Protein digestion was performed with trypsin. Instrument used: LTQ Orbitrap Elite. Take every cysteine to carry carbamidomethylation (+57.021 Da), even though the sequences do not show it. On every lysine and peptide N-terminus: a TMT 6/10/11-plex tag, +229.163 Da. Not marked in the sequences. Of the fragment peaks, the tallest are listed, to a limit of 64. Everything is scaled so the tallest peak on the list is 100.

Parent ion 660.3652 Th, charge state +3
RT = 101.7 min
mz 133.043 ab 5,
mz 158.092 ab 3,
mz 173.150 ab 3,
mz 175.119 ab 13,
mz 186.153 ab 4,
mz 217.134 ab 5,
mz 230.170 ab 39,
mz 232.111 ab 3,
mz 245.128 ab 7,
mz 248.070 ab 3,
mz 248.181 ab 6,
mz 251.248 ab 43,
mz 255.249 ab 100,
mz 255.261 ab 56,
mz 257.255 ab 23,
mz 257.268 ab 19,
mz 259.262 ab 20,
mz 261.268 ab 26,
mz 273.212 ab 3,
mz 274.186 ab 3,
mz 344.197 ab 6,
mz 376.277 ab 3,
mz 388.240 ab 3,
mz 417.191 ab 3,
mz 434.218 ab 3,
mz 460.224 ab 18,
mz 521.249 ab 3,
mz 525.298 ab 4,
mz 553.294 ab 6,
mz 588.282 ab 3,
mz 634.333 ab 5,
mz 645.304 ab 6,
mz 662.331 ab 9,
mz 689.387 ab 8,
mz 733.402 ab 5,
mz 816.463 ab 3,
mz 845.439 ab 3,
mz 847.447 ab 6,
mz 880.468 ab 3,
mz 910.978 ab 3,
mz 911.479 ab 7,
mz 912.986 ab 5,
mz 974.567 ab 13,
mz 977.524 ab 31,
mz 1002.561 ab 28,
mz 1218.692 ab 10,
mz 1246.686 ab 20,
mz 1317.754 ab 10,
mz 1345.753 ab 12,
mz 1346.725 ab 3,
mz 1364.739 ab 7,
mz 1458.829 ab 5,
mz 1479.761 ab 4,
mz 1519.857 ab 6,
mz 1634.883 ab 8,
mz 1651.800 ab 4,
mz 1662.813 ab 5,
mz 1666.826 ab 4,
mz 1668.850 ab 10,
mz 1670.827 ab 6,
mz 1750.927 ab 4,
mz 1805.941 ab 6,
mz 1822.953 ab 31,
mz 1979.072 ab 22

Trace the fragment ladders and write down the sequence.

The precursor at m/z 660.3652 with charge 3+ has a neutral mass of 1978.074 Da.

The y series is read from the C-terminus and starts from water plus a proton (19.018):
y1 175.119: +156.101 = R
y2 274.186: +99.067 = V
y3 434.218: +160.032 = C(+57.02)
y4 521.249: +87.031 = S
y5 634.333: +113.084 = L/I
y6 733.402: +99.069 = V
y7 880.468: +147.066 = F
y8 977.524: +97.056 = P
y? 1519.857: +542.333 = a gap that this step does not resolve
y? 1634.883: +115.026 = D
Gap from the last y ion to MH+: 344.20 = D with the terminal +229.16

Beginning at a proton (1.007), read the b ions from the N-terminus:
b2 460.224: +459.217 = possibly D + D, after taking off the terminal +229.16
b3 588.282: +128.058 = Q
b4 645.304: +57.022 = G
b5 1002.561: +357.257 = K(+229.16)
b7 1246.686: +244.125 = a gap (could be F + P, or L/I + M, in either order)
b8 1345.753: +99.067 = V
b9 1458.829: +113.076 = L/I

Assigned peptide DDQGKPFVLSCVR, theoretical mass 1978.071 Da. Caveat: nothing in these steps tells L from I.

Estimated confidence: near certain, 99%
Peak identities: 133.043 is imm. C(cam); 158.092 is y(1)-NH3; 175.119 is y(1); 230.170 is cleaved tag; 274.186 is y(2); 344.197 is int PFV; 417.191 is y(3)-NH3; 434.218 is y(3); 460.224 is b(2); 521.249 is y(4); 588.282 is b(3); 634.333 is y(5); 645.304 is b(4); 733.402 is y(6); 880.468 is y(7); 974.567 is a(5); 977.524 is y(8); 1002.561 is b(5); 1218.692 is a(7); 1246.686 is b(7); 1317.754 is y(9)-NH3; 1345.753 is b(8); 1458.829 is b(9); 1519.857 is y(11); 1634.883 is y(12); 1979.072 is prec